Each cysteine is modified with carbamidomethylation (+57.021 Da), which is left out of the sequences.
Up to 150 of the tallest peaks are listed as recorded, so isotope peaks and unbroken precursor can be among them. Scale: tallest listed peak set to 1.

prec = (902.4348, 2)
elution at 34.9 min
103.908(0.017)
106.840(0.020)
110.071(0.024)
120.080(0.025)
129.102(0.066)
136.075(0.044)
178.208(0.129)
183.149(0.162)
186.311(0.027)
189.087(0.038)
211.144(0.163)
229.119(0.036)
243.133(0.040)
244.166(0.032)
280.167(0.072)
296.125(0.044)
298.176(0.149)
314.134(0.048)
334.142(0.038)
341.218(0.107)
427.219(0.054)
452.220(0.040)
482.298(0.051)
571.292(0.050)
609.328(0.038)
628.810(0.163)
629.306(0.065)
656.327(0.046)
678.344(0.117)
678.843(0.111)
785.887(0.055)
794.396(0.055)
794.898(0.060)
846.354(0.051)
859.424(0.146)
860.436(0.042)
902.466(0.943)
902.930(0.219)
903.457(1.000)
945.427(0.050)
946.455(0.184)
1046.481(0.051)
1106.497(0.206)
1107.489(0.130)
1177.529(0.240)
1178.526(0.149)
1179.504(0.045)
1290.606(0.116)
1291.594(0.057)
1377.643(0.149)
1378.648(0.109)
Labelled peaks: 859.424 y8 | 946.455 y9 +S | 1106.497 y10 +C | 1177.529 y11 +A | 1290.606 y12 +L | 1377.643 y13 +S | 794.396 y15^2 +PL | 314.134 b3 +DTP | 427.219 b4 +L | 945.427 b9 | 785.887 y15-NH3^2 | 296.125 b3-H2O | 609.328 b6-H2O | 189.087 a2 | 183.149 PL-CO internal | 211.144 PL internal | 229.119 EV internal | 280.167 PLS-H2O internal | 298.176 PLS internal | 482.298 PLSLA internal | 794.898 y15^2 iso1 | 860.436 y8 iso1 | 1107.489 y10 iso1 | 1178.526 y11 iso1 | 1291.594 y12 iso1 | 1378.648 y13 iso1
Call: DTPLSLACSGGRQEVVD
Probability: 0.99
Also possible: none
Chemical formula: C73H122N22O29S
Precursor mass error: +4.5 ppm
Cleavages seen: 8 of 16
Residues whose order the peaks leave open: D1-T2, G10-D17

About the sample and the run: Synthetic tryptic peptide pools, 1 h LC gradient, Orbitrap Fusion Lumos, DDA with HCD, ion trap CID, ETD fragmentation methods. Sample conditions: run type: standard; material: synthetic tryptic peptide pool. Fragmentation method: HCD. The peptides are synthetic standards.